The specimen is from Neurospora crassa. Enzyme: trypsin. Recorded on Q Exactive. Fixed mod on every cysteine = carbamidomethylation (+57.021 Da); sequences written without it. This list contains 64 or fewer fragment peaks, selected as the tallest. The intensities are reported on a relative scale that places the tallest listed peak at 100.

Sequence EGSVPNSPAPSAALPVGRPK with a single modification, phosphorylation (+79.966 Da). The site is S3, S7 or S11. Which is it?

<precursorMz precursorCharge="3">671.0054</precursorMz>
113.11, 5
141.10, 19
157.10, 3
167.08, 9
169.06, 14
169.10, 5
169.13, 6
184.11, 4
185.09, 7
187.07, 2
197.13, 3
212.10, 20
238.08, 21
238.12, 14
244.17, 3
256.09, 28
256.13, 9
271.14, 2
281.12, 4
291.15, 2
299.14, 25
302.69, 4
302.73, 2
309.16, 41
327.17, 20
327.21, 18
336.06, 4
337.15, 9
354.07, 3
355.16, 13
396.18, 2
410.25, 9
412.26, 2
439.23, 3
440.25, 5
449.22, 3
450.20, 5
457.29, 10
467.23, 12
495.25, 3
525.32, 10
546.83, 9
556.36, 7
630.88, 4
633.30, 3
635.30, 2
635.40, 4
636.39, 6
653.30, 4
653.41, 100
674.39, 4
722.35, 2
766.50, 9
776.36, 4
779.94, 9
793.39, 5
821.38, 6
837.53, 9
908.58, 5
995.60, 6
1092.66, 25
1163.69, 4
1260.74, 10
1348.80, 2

b3 at 354.07, y14++ at 674.39 and y16++ at 779.94 can be matched with the modification on S3, but not with it on S7. Checked against y11++ at 546.83, y11 at 1092.66 and y13 at 1260.74: S3 fits, no fit for S11. The modification lies on S3, hence EGS(+79.97)VPNSPAPSAALPVGRPK.

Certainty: 99%
Ion assignments:
m/z 244.17: y2
m/z 457.29: y4
m/z 556.36: y5
m/z 653.41: y6
m/z 327.21: y6++
m/z 766.50: y7
m/z 837.53: y8
m/z 908.58: y9
m/z 995.60: y10
m/z 1092.66: y11
m/z 546.83: y11++
m/z 1163.69: y12
m/z 1260.74: y13
m/z 630.88: y13++
m/z 674.39: y14++
m/z 779.94: y16++
m/z 187.07: b2
m/z 354.07: b3
m/z 440.25: y4-NH3
m/z 636.39: y6-NH3
m/z 169.06: b2-H2O
m/z 256.09: b3-H3PO4
m/z 336.06: b3-H2O
m/z 355.16: b4-H3PO4
m/z 653.30: b7-H3PO4
m/z 821.38: b9-H3PO4
m/z 141.10: internal PA-CO
m/z 157.10: internal VG
m/z 167.08: internal SP-H2O
m/z 169.10: internal PA
m/z 169.13: internal VP-CO
m/z 184.11: internal PN-CO
m/z 185.09: internal SP
m/z 197.13: internal VP
m/z 212.10: internal PN
m/z 238.12: internal SPA-H2O
m/z 256.13: internal SPA
m/z 281.12: internal PNS-H2O
m/z 299.14: internal PNS
m/z 327.17: internal APSA
m/z 410.25: internal PVGR
m/z 467.23: internal PNSPA